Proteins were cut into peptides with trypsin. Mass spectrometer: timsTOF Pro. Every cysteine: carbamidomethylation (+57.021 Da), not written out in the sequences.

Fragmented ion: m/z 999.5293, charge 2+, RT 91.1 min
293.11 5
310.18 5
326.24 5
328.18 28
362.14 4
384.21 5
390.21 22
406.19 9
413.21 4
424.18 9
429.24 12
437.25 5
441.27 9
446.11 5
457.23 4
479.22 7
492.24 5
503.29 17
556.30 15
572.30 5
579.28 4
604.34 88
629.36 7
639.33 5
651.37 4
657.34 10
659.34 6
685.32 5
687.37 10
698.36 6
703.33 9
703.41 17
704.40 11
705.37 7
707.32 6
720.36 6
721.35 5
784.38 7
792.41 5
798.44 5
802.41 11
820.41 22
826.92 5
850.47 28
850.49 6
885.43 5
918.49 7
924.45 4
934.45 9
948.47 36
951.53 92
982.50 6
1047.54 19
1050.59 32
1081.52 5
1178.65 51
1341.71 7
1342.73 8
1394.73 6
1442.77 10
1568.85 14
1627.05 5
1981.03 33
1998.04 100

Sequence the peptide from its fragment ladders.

The precursor ion (m/z 999.5293, charge 2+) has a neutral mass of 1997.044 Da.

y ladder from the C-terminus, baseline water + proton = 19.018:
y 390.21: +371.19 = an unread stretch
y 503.29: +113.08 = L/I
y 604.34: +101.05 = T
y 703.41: +99.07 = V
y 850.47: +147.06 = F
y 951.53: +101.06 = T
y 1050.59: +99.06 = V
y 1178.65: +128.06 = Q
y 1341.71: +163.06 = Y
y 1442.77: +101.06 = T
Whole peptide (MH+) minus the last y ion: 555.28 = an unread stretch

With a proton (1.007) as the starting point, the b ladder from the N-terminus reads:
b 328.18: +327.17 = an unread stretch
b 441.27: +113.09 = L/I
b 556.30: +115.03 = D
b 657.34: +101.04 = T
b 820.41: +163.07 = Y
b 948.47: +128.06 = Q
b 1047.54: +99.07 = V
b 1394.73: +347.19 = an unread stretch

That gives [327.17]LDTYQVTFVTL[371.19]; these steps do not settle the rest. Each L may be isoleucine.

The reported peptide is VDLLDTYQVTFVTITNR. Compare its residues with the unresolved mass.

327.17: VDL, 327.179 by calculation
371.19: TNR, 371.192 by calculation
Whole peptide: calculated 1997.047 Da, measured 1997.044.

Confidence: confident
Ion assignments:
b3-H2O: 310.18
b3: 328.18
y3: 390.21
b4: 441.27
DLLD internal: 457.23
TYQV internal: 492.24
y4: 503.29
b5: 556.30
y5: 604.34
b6-H2O: 639.33
b6: 657.34
y6: 703.41
a7: 792.41
b7-H2O: 802.41
b7: 820.41
y14-H2O++: 826.92
y7: 850.47
b8: 948.47
y8: 951.53
b9: 1047.54
y9: 1050.59
y10: 1178.65
y11: 1341.71
b12: 1394.73
y12: 1442.77
precursor: 1998.04